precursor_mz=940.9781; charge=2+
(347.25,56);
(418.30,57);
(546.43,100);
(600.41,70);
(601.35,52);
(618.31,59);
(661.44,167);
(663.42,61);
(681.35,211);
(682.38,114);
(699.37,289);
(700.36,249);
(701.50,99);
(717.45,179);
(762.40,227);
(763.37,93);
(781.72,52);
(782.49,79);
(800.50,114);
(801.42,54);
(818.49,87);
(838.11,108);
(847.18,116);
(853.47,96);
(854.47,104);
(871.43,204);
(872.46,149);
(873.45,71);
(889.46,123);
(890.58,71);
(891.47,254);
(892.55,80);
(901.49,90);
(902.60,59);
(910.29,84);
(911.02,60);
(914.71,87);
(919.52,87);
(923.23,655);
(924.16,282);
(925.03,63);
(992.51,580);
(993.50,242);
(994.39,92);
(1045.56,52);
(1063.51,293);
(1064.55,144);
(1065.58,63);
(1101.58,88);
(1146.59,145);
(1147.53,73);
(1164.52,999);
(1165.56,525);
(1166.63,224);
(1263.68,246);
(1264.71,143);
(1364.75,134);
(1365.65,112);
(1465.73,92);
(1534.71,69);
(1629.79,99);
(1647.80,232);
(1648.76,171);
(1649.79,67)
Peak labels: 347.25 is y3, 418.30 is y4, 546.43 is y5, 661.44 is y6, 762.40 is y7, 891.47 is y8, 992.51 is y9, 1063.51 is y10, 1164.52 is y11, 1263.68 is y12, 1364.75 is y13, 1465.73 is y14, 847.18 is y16 2+, 618.31 is b6, 717.45 is b7, 818.49 is b8, 889.46 is b9, 1534.71 is b15, 1647.80 is b16, 1045.56 is y10-H2O, 1146.59 is y11-H2O, 838.11 is y16-H2O 2+, 600.41 is b6-H2O, 699.37 is b7-H2O, 800.50 is b8-H2O, 871.43 is b9-H2O, 1101.58 is b11-H2O, 1629.79 is b16-H2O, 763.37 is y7 13C, 892.55 is y8 13C, 993.50 is y9 13C, 1064.55 is y10 13C, 1165.56 is y11 13C, 1264.71 is y12 13C, 1365.65 is y13 13C, 1648.76 is b16 13C
First choice: TSLNTTVTATETDQAISK 99%
Modifications: none; Calculated monoisotopic mass: 1879.9375 Da; Precursor mass error: +2.2 ppm; Explained intensity: 66%; Bonds covered: 14 of 17; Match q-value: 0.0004; Precursor neutral mass: 1879.942 Da; Residues the ladder does not order: T1-S2, L3-N4, S17-K18

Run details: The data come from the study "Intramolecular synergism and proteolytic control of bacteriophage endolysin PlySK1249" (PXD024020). Species listed for the study: Streptococcus agalactiae FSL S3-026 and Streptococcus dysgalactiae subsp. equisimilis SK1249. The study examines how the multidomain architecture of the Streptococcus dysgalactiae phage endolysin PlySK1249 (amidase, LysM binding and CHAP endopeptidase domains) contributes to lysis and how host cell wall proteases cleave it. LC-MS/MS was used for three purposes: peptidoglycan digests from the full enzyme and truncated constructs, gel bands of proteolysed endolysin, and size-exclusion fractions of a cell wall protein extract, to identify the proteases. Proteolysis was carried out with trypsin. MS2 resolution: low (0.5 m/z tolerance).